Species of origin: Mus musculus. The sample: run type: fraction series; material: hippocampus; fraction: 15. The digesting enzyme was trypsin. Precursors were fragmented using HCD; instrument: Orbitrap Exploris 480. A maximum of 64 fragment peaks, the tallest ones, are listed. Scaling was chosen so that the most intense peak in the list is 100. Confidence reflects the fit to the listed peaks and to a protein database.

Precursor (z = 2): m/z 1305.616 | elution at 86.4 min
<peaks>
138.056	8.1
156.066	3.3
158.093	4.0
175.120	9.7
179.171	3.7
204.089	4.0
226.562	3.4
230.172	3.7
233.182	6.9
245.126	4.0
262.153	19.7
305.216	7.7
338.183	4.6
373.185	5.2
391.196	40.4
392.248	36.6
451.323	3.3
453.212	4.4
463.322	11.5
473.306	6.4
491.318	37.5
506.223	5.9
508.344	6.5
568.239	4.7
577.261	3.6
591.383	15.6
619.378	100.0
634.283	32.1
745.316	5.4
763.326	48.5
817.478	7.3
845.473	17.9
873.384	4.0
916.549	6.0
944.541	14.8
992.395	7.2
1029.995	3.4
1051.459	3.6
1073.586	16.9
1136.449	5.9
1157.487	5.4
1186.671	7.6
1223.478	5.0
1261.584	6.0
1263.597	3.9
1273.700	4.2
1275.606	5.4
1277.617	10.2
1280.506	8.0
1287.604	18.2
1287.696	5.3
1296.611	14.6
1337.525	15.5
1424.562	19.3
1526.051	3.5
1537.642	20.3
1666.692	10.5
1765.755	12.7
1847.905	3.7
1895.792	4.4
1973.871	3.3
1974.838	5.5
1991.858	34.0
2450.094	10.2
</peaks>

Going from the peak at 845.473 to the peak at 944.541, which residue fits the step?
The residue matching the gap of 99.068 is valine (V), residue mass 99.068.

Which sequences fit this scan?
(tmtpro)-SVQPEVELSGGSGSGGDEGADESR
P(correct): 0.99

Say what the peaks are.
175.120,y1 +R
262.153,y2 +S
391.196,y3 +E
506.223,y4 +D
577.261,y5 +A
634.283,y6 +G
763.326,y7 +E
992.395,y10 +GGD
1136.449,y12 +GS
1223.478,y13 +S
1280.506,y14 +G
1337.525,y15 +G
1424.562,y16 +S
1537.642,y17 +L
1666.692,y18 +E
1765.755,y19 +V
1991.858,y21 +PE
392.248,b1 +(tmtpro)-S
491.318,b2 +V
619.378,b3 +Q
845.473,b5 +PE
944.541,b6 +V
1073.586,b7 +E
1186.671,b8 +L
1273.700,b9 +S
1847.905,b17
158.093,y1-NH3
245.126,y2-NH3
373.185,y3-H2O
745.316,y7-H2O
1974.838,y21-NH3
1051.459,y22-H2O(2+)
473.306,b2-H2O
463.322,a2
591.383,a3
817.478,a5
916.549,a6
1296.611,p-H2O(2+)
305.216,intact tag

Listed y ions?
y1, y2, y3, y4, y5, y6, y7, y10, y12, y13, y14, y15, y16, y17, y18, y19 and y21.

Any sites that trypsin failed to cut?
Missed sites: 0.